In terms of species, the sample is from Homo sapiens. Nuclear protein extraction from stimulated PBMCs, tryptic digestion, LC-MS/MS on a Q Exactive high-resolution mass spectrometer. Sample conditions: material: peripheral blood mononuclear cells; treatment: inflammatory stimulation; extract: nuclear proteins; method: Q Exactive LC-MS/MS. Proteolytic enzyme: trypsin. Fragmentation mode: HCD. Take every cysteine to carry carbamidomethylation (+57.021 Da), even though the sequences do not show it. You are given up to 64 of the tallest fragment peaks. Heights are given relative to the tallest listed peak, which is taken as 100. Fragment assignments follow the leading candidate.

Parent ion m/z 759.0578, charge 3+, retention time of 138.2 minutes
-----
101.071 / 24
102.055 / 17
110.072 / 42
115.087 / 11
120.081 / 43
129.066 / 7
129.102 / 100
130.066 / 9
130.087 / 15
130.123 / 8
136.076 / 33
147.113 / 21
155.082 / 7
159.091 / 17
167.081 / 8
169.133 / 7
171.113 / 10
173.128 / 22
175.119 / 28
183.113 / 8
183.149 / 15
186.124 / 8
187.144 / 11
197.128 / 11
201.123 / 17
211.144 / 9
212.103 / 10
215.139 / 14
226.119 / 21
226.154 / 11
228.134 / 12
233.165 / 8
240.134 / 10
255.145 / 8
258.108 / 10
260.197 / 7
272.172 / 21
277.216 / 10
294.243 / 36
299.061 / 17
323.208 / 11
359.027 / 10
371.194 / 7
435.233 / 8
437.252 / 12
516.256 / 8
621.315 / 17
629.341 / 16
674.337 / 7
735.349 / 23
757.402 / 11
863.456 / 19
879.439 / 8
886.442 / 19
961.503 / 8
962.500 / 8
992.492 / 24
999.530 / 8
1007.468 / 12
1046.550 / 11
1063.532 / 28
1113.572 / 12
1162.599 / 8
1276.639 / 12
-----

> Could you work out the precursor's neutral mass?
With 1.00728 as the proton mass, (m/z − 1.00728) × 3 = 2274.152 Da.

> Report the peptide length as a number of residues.
Its length is 19 residues.

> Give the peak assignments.
175.119 is y1+ +R, 272.172 is y2+ +P, 435.233 is y3+ +Y, 621.315 is y4+ +W, 863.456 is y6+ +KN, 992.492 is y7+ +E, 1063.532 is y8+ +A, 1162.599 is y9+ +V, 1276.639 is y10+ +N, 186.124 is b2+ +KG, 516.256 is b5+ +GSW, 629.341 is b6+ +I, 757.402 is b7+ +Q, 886.442 is b8+ +E, 999.530 is b9+ +I, 1113.572 is b10+ +N, 255.145 is y2-NH3+, 226.119 is b3-NH3+, 371.194 is int IQE, 101.071 is imm(Q), 102.055 is imm(E), 136.076 is imm(Y), 159.091 is imm(W)

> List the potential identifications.
KGGSWIQEINVAEKNWYPR
Estimated probability: 0.99